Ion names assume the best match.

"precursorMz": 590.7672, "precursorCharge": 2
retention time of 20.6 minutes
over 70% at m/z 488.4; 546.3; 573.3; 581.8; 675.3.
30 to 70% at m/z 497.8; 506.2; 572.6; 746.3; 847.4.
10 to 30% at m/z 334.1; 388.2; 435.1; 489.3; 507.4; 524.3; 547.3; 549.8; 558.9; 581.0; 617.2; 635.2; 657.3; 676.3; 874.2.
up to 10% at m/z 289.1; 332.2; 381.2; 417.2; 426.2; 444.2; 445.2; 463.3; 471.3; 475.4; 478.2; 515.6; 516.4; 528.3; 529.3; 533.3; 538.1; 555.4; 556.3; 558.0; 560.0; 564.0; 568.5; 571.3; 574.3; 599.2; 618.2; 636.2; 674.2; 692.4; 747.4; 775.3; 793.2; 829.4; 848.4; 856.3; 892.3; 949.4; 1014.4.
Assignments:
  289.1 y2 +NR
  388.2 y3 +V
  489.3 y4 +T
  546.3 y5 +G
  675.3 y6 +E
  746.3 y7 +A
  847.4 y8 +T
  497.8 y9 2+ +M[Oxidation]
  533.3 y10 2+ +A
  334.1 b3 +DAM[Oxidation]
  435.1 b4 +T
  506.2 b5 +A
  635.2 b6 +E
  692.4 b7 +G
  892.3 b9 +TV
  471.3 y4-H2O
  528.3 y5-H2O
  657.3 y6-H2O
  829.4 y8-H2O
  524.3 y10-H2O 2+
  417.2 b4-H2O
  617.2 b6-H2O
  674.2 b7-H2O
  775.3 b8-H2O
  874.2 b9-H2O
  478.2 a5
  581.8 precursor-H2O 2+
  507.4 b5 13C
  547.3 y5 13C
  618.2 b6-H2O 13C
  636.2 b6 13C
  676.3 y6 13C
  747.4 y7 13C
  848.4 y8 13C
Ranked matches:
* DAM[Oxidation]TAEGTVNR (confident, 99%)
Modifications: oxidation on M3
Chemical formula: C45H77N15O20S
Mass error: +0.7 ppm
Intensity explained: 64%

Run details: Digestion protease: trypsin. Fragmentation: CID; instrument: LTQ Orbitrap Velos. Fragment m/z values are accurate only to about 0.5.